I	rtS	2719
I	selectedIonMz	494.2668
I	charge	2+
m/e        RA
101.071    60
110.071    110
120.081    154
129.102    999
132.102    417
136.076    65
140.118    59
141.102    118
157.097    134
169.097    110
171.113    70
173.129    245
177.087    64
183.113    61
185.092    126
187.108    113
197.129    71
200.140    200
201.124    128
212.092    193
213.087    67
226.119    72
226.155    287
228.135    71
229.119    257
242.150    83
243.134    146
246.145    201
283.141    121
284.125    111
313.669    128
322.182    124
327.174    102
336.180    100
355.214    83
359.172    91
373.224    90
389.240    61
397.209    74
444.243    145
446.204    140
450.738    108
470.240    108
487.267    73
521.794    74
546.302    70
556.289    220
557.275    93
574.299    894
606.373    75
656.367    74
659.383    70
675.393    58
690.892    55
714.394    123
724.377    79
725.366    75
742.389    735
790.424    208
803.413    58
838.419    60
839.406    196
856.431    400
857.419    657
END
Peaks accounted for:
- 132.102: y(1) +L
- 246.145: y(2) +N
- 226.155: b(2) +KP
- 373.224: b(3) +F
- 487.267: b(4) +N
- 574.299: b(5) +S
- 336.180: b(6)++ +P
- 742.389: b(7) +A
- 856.431: b(8) +N
- 228.135: y(2)-H2O
- 229.119: y(2)-NH3
- 397.209: y(4)-NH3
- 355.214: b(3)-H2O
- 470.240: b(4)-NH3
- 556.289: b(5)-H2O
- 557.275: b(5)-NH3
- 327.174: b(6)-H2O++
- 724.377: b(7)-H2O
- 725.366: b(7)-NH3
- 838.419: b(8)-H2O
- 839.406: b(8)-NH3
- 546.302: a(5)
- 714.394: a(7)
- 141.102: int(PA-CO)
- 157.097: int(SP-CO)
- 169.097: int(PA)
- 185.092: int(SP)
- 283.141: int(PAN)
- 359.172: int(PFN)
- 446.204: int(PFNS)
- 120.081: immonium F
Rank 1: KPFNSPANL
Confidence: secure, 99%
Mods: none
Molecular formula: C45H70N12O13
Calculated monoisotopic mass: 986.5185 Da
Explained intensity: 55%
Backbone bonds with an ion: 7 of 8
Source protein: Zinc finger protein 574 (ZNF574, Q6ZN55)
Observed mass: 986.519 Da
Residues whose order the peaks leave open: K1-P2

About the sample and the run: The sample under study is from Homo sapiens. The sample: clinical group: metastatic ovarian cancer; extract: HLA class I immunopeptidome. The experiment did not involve protease digestion of the sample. Setup: Orbitrap Eclipse, HCD.